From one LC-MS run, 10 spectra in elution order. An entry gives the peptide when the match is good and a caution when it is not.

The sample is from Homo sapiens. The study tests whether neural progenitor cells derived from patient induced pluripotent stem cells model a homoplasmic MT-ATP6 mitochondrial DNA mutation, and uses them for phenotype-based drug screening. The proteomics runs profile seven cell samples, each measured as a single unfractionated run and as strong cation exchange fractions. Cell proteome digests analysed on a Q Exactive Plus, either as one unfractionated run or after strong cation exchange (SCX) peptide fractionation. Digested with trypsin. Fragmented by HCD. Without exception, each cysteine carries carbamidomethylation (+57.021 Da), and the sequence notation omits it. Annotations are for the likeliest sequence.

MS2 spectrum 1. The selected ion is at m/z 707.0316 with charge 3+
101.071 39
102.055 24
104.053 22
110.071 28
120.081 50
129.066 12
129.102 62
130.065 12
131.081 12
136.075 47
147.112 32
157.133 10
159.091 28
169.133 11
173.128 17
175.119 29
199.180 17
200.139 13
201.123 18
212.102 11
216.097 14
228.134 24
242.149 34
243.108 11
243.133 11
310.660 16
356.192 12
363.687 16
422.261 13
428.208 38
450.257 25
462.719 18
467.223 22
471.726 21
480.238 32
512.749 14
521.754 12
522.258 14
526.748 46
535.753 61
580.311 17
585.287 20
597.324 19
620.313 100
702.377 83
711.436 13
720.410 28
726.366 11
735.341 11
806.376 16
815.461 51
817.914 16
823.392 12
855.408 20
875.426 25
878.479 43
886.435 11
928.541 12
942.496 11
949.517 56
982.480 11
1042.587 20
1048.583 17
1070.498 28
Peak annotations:
ion	m/z
y1-H2O	129.10
b9^2	535.75
y9	949.52
imm. F	120.08
b9-H2O^2	526.75
y8	878.48
imm. Q	101.07
b7^2	428.21
y1	147.11
y6	720.41
b9	1070.50
imm. H	110.07
b4	450.26
VAG internal	228.13
imm. E	102.06
imm. M	104.05
b8^2	471.73
b7	855.41
b10^2	585.29
b5	597.32
b8-H2O^2	462.72
y3^2	173.13
y10	1048.58
b6^2	363.69
a4	422.26
QVAG internal	356.19
b6	726.37
Best candidate: RGHVFEESQVAGTPMFVVK at M+1
Posterior probability: 90%
Mods: none
Calculated monoisotopic mass: 2117.0728 Da
Protein's organism: Homo sapiens

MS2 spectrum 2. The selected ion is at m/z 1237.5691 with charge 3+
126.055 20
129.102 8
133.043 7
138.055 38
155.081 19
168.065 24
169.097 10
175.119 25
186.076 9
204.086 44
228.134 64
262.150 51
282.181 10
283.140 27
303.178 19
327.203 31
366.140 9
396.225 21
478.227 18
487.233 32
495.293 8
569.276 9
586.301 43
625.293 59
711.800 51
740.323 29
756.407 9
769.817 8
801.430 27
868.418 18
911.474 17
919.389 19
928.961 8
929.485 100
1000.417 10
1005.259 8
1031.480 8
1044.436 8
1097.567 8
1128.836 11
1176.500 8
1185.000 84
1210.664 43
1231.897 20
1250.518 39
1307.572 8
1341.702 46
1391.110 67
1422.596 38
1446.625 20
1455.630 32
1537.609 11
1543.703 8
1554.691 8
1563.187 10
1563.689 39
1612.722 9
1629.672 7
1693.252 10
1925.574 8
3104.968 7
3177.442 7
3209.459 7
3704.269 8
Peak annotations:
ion	m/z
b8	929.49
y21^2	1185.00
y25^2	1391.11
b2	228.13
y5	625.29
y12^2	711.80
y2	262.15
b12	1341.70
b11	1210.66
b5	586.30
y22^2	1250.52
y12	1422.60
b4	487.23
b3	327.20
y6	740.32
PGQ internal	283.14
b7	801.43
y1	175.12
y26-NH3^2	1446.63
PG internal	155.08
y4	478.23
y7	868.42
b8-H2O	911.47
y13	1537.61
PA internal	169.10
PAI internal	282.18
y17^2	1000.42
b5-NH3	569.28
b10	1097.57
y21-NH3^2	1176.50
y8	1031.48
b17-NH3^2	928.96
imm. C(cam)	133.04
Best candidate: LNVCVSKQPAIMPGQSYGLEDGSCSYKDFSESR at M+1
Posterior probability: 90%
Mods: only the fixed ones
Calculated monoisotopic mass: 3708.6858 Da
Protein's organism: Homo sapiens

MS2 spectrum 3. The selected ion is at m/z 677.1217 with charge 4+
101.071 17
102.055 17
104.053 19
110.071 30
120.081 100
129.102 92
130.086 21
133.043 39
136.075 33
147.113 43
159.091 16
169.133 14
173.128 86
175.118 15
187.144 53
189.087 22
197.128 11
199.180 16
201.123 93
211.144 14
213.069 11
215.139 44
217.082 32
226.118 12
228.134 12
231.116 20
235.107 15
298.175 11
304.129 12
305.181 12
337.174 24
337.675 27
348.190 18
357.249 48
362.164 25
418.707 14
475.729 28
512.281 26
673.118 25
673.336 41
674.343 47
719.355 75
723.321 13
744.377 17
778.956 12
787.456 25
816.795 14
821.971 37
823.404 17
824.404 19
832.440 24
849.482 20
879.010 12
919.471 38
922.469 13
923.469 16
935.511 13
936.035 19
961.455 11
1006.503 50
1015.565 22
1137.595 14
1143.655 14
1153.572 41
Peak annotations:
ion	m/z
y1-H2O	129.10
y3	357.25
y1	147.11
a1	133.04
y15^2	821.97
imm. H	110.07
b8^2	475.73
y7	787.46
b6^2	362.16
y9	1015.57
y1-NH3	130.09
imm. E	102.06
y22^3	816.80
b7^2	418.71
y10	1143.66
b6	723.32
Best candidate: CPNLTHLNLSGNKIKDLSTIEPLK
Posterior probability: 90%
Mods: only the fixed ones
Calculated monoisotopic mass: 2704.4582 Da
Precursor mass error: -0.2 ppm
Protein's organism: Homo sapiens

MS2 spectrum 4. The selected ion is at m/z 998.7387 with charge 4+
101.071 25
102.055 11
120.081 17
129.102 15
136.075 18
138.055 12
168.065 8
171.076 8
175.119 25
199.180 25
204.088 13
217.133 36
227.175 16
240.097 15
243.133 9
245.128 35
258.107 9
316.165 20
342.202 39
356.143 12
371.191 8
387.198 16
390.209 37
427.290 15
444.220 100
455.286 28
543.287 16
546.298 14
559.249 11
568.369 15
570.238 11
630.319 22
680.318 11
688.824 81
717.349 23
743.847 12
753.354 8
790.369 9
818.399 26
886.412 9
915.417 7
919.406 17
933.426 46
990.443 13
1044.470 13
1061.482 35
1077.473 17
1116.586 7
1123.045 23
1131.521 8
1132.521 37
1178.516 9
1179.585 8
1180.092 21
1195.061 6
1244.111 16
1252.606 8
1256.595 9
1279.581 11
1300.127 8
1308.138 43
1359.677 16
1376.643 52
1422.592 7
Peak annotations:
ion	m/z
y4	444.22
y13^2	688.82
y13	1376.64
y9	933.43
b23^2	1308.14
b3	342.20
y11	1132.52
PF-CO internal	217.13
y10	1061.48
PF internal	245.13
b4	455.29
y8	818.40
a2	199.18
y1	175.12
imm. Q	101.07
b20^2	1123.05
y7	717.35
y6	630.32
b21^2 iso1	1180.09
PFA internal	316.17
imm. F	120.08
b2	227.18
b22^2	1244.11
y3	387.20
y5	543.29
b12	1359.68
EQ-H2O internal	240.10
b5	568.37
a4	427.29
y14-H2O^2	743.85
PFAQD internal	559.25
imm. E	102.06
y12	1279.58
y13-NH3^2	680.32
EL internal	243.13
EQ internal	258.11
b21^2	1179.59
LEQ internal	371.19
y9-H2O	915.42
Best candidate: ILDILGETCKSEPVKEESSELEQPFAQDTSSVGPDR at M+1
Posterior probability: 90%
Mods: only the fixed ones
Calculated monoisotopic mass: 3989.9052 Da

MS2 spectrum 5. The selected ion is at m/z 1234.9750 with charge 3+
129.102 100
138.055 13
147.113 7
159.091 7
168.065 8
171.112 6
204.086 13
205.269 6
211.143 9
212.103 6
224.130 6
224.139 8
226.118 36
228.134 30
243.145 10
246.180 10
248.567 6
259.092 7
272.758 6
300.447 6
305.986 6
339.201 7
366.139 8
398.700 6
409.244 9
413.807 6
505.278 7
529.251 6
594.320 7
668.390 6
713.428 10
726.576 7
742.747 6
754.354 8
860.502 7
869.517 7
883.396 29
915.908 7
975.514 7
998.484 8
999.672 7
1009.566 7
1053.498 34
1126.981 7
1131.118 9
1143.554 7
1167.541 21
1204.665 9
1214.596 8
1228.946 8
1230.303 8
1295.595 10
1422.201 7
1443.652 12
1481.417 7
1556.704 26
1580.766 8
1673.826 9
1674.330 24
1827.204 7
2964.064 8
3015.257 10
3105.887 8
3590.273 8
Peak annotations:
ion	m/z
y1-H2O	129.10
y10	1053.50
b2	228.13
y8	883.40
y14	1556.70
y29^2 iso1	1674.33
y11	1167.54
b6	713.43
y12	1295.60
y2	246.18
y3	409.24
y29^2	1673.83
b10	1204.67
y7	754.35
precursor-NH3^3	1228.95
b3-NH3	339.20
y6	594.32
b8	975.51
PFLF internal	505.28
y1	147.11
b7	860.50
Best candidate: LNKPFLFDTKPLIVQYEVNFQNGIECGGAYVK at M+1
Posterior probability: 45%
Runners-up: LNKPFLFDTKPLIVQ(deam)YEVNFQNGIECGGAYVK 40%; another sequence or form 15%
Protein's organism: Homo sapiens

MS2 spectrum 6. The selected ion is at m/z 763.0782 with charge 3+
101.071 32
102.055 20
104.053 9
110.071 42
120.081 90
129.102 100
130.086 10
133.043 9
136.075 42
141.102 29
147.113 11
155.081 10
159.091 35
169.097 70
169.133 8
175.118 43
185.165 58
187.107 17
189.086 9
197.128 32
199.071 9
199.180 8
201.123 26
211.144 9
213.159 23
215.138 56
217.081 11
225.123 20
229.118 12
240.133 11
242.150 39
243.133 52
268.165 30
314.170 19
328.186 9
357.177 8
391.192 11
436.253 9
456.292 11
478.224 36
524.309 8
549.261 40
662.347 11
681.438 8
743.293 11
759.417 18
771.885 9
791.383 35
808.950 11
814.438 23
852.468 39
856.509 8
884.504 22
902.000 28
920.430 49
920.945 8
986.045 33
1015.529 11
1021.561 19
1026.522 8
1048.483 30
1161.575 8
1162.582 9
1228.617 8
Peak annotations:
ion	m/z
y8	920.43
y1	175.12
y5	549.26
y4	478.22
y7	791.38
imm. Q	101.07
y9	1048.48
b8	884.50
imm. E	102.06
y6	662.35
y3	391.19
y10 iso1	1162.58
a8	856.51
y10	1161.58
Best candidate: LKSLEAEILQLQEELASSER at M+1
Posterior probability: 90%
Mods: none
Calculated monoisotopic mass: 2285.2115 Da
Protein's organism: Homo sapiens

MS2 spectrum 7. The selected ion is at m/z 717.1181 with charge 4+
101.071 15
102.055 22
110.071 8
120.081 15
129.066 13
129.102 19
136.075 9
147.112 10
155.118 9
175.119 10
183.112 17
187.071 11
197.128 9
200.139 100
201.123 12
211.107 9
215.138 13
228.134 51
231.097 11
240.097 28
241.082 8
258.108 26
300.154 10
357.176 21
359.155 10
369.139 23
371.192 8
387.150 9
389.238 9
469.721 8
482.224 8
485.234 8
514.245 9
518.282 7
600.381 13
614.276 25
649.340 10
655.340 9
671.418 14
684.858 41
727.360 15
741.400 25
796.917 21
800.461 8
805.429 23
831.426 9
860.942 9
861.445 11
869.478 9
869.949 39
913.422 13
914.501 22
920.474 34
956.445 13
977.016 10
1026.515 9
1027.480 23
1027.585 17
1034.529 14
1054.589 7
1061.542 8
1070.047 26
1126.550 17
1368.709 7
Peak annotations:
ion	m/z
a2	200.14
b2	228.13
y12^2	684.86
y15^2	869.95
y16^2	920.47
EQ-H2O internal	240.10
EQ internal	258.11
y19^2	1070.05
y13^2	741.40
b5	614.28
y14^2	805.43
EQE-H2O internal	369.14
imm. E	102.06
b3	357.18
y14-NH3^2	796.92
y1-H2O	129.10
b6	727.36
imm. Q	101.07
y18^2	1034.53
b8	913.42
LT internal	215.14
TE internal	231.10
AD internal	187.07
y15-NH3^2	861.45
y17^2	977.02
y1	147.11
y11^2	649.34
TEQ internal	359.16
IAD internal	300.15
LT-H2O internal	197.13
y5	655.34
y7	869.48
EQE internal	387.15
b2-NH3	211.11
y15-H2O^2	860.94
b9	1026.52
y3	389.24
LEQ internal	371.19
imm. H	110.07
b4	485.23
y19-NH3^2	1061.54
y12	1368.71
y9	1054.59
y4	518.28
Best candidate: NLEQEIADLTEQIAENGKTIHELEK
Posterior probability: 99%
Mods: none
Calculated monoisotopic mass: 2864.4403 Da
Precursor mass error: +1.0 ppm
Protein's organism: Homo sapiens

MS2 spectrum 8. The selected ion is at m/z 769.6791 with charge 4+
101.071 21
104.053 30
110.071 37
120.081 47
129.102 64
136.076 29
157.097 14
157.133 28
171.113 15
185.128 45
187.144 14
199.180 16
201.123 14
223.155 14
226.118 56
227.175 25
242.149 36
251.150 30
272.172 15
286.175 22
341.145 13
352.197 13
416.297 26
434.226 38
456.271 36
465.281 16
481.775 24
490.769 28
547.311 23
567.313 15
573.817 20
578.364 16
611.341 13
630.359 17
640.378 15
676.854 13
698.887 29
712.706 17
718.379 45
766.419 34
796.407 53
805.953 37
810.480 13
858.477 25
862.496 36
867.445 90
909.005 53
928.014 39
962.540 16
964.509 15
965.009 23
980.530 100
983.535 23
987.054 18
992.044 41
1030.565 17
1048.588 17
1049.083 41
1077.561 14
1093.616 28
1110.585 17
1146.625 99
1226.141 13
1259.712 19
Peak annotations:
ion	m/z
b9	980.53
y10	1146.63
b8	867.45
PAG internal	226.12
b7	796.41
b16^2	909.01
AL internal	185.13
y17^2	992.04
y18^2 iso1	1049.08
y16^2	928.01
b8^2	434.23
y14^2	805.95
imm. H	110.07
b3	456.27
y15^2	862.50
LQ internal	242.15
y6	766.42
imm. M	104.05
IH internal	251.15
imm. Y	136.08
y12^2	698.89
AL-CO internal	157.13
b10	1093.62
b9^2	490.77
LL internal	227.18
y8^2	481.78
b10^2	547.31
y17-NH3^2	983.54
imm. Q	101.07
y10^2	573.82
y11	1259.71
y18^2	1048.59
y11^2	630.36
LL-CO internal	199.18
ITIH internal	465.28
y8	962.54
IH-CO internal	223.16
VT internal	201.12
b11^2	611.34
TIH internal	352.20
b12^2	676.85
PAGD internal	341.15
Best candidate: RWLPAGDALLQMITIHLPSPVTAQKYR
Posterior probability: 99%
Mods: none
Calculated monoisotopic mass: 3074.6852 Da
Precursor mass error: +0.7 ppm
Protein's organism: Homo sapiens

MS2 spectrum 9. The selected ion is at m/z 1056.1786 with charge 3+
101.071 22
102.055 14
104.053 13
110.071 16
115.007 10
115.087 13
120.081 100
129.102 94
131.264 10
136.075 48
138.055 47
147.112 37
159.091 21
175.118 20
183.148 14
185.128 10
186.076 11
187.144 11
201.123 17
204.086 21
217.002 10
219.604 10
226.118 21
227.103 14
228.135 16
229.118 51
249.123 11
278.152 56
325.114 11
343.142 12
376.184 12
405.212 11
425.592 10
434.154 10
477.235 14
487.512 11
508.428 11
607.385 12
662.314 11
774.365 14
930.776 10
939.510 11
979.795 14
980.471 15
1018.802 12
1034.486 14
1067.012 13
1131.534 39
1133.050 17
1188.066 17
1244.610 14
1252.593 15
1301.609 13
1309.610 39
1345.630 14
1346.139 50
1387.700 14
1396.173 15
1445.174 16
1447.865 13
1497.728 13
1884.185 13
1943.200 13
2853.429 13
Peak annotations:
ion	m/z
imm. F	120.08
y1-H2O	129.10
y2	278.15
b2	229.12
y19^2	1131.53
y1	147.11
a2	201.12
y20^2	1188.07
b25^2	1445.17
y24^2	1396.17
y21^2	1252.59
y23^2	1345.63
b4	477.24
imm. E	102.06
b9	1034.49
imm. M	104.05
b18^2	1067.01
b22^2	1301.61
b3	376.18
y6	662.31
EFK internal	405.21
Best candidate: IDFTADQ(deam)IEEFKEAFSLFDRTPTGEMK
Posterior probability: 70%
Runners-up: IDFTADQIEEFKEAFSLFDRTPTGEMK at M+1 20%
The extra dalton could be deamidation or an isotope peak.
Protein's organism: Homo sapiens

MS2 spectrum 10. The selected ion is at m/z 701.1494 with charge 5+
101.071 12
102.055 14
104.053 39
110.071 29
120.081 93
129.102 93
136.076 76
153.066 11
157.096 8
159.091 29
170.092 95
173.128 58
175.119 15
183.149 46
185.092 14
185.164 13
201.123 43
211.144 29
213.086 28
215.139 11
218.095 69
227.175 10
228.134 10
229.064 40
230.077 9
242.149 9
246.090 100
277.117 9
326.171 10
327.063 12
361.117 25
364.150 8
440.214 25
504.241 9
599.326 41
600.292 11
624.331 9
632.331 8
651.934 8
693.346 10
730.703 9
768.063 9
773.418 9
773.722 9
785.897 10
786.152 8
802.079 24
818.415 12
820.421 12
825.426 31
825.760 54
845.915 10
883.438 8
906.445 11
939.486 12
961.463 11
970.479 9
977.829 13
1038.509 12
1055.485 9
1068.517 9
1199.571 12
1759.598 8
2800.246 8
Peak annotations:
ion	m/z
b2	246.09
imm. F	120.08
a2	218.10
y21^3 iso1	825.76
b2-NH3	229.06
imm. M	104.05
y21^3	825.43
imm. H	110.07
imm. W	159.09
DPLN internal	440.21
b3	361.12
y1	175.12
imm. E	102.06
y6	818.42
y17^2	1038.51
imm. Q	101.07
y16-NH3^2	961.46
DPL internal	326.17
b15^2	845.92
y4	504.24
y19^3	768.06
y5	632.33
y28^5	651.93
Best candidate: NMDPLNDNIATLLHQSSDKFVSELWKDVDR at M+1
Posterior probability: 90%
Mods: none
Calculated monoisotopic mass: 3499.7042 Da
Protein's organism: Homo sapiens